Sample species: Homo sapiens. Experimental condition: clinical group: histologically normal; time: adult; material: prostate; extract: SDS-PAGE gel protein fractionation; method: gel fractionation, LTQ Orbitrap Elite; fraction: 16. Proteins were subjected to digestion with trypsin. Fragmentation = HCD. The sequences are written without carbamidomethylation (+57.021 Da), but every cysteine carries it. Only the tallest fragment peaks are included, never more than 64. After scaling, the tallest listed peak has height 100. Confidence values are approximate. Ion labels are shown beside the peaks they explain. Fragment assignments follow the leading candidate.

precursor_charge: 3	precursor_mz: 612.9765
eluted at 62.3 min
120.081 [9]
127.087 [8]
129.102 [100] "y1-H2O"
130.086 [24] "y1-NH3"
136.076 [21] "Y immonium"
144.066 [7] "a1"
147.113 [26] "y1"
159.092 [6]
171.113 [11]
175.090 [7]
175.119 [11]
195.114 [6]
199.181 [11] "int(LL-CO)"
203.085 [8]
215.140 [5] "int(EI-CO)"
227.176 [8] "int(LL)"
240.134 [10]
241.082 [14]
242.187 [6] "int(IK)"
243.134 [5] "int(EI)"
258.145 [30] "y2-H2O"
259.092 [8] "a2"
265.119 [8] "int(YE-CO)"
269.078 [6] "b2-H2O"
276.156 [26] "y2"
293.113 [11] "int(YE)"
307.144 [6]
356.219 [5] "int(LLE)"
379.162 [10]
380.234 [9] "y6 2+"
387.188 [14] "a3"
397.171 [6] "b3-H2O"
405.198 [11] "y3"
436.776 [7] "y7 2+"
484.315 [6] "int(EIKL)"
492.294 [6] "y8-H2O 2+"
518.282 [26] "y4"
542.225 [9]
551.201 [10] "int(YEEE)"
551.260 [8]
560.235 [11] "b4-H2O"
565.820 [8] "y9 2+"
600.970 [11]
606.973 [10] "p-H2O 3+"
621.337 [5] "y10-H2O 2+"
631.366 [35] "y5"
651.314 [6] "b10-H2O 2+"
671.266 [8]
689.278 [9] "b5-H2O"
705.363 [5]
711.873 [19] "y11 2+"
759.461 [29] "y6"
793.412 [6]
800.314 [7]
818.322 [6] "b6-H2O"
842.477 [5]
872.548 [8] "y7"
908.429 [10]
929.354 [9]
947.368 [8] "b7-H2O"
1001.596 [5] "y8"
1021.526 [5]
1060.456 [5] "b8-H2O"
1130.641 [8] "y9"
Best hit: [+42.0106]-EDKYEEEIKLLEEK - 0.99
Mods: acetylation on the N-terminus | Chemical formula: C81H129N17O31 | Mass error: +2.0 ppm | Cleavages seen: 10 of 13 | Order not fixed by the main ion series: E1-K3, Y4-E5